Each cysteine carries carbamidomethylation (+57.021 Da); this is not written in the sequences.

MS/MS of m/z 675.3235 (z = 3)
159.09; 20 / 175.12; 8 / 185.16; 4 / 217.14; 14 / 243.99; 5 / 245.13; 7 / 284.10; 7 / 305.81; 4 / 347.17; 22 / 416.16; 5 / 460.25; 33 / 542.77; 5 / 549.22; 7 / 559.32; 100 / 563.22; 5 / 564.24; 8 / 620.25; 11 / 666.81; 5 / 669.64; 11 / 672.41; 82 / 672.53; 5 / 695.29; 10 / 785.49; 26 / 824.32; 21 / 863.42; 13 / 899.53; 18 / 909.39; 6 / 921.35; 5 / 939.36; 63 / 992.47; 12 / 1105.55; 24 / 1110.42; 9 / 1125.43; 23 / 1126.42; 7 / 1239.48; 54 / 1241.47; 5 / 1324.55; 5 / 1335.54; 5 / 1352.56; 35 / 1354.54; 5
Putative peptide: RYDEMEDWNLIVIGDR [0.99]
Chemical formula: C88H134N24O29S; Calculated monoisotopic mass: 2022.9469 Da; Bond coverage: 11 of 15; From protein: Uncharacterized protein (FEAC_13880, A0A0D8FUV0); Protein's organism: Ferrimicrobium acidiphilum; Measured neutral mass: 2022.949 Da; Order taken from the database: R1-E4, G14-D15
Identified fragments:
159.09 → immonium W
175.12 → y1
347.17 → y3
416.16 → internal DWN
460.25 → y4
559.32 → y5
563.22 → b8^2+
564.24 → b4
620.25 → b9^2+
669.64 → precursor-NH3^3+
672.41 → y6
695.29 → b5
785.49 → y7
824.32 → b6
899.53 → y8
921.35 → b7-H2O
939.36 → b7
1125.43 → b8
1239.48 → b9
1335.54 → b10-NH3
1352.56 → b10

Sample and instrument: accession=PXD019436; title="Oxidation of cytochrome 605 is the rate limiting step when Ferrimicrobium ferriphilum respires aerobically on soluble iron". This one is from Ferrimicrobium acidiphilum DSM 19497. Recorded for this sample: strain: DSM 19497; material: cells. Protease used: trypsin. The peptide ions were fragmented by HCD; the mass spectrometer was Orbitrap Fusion.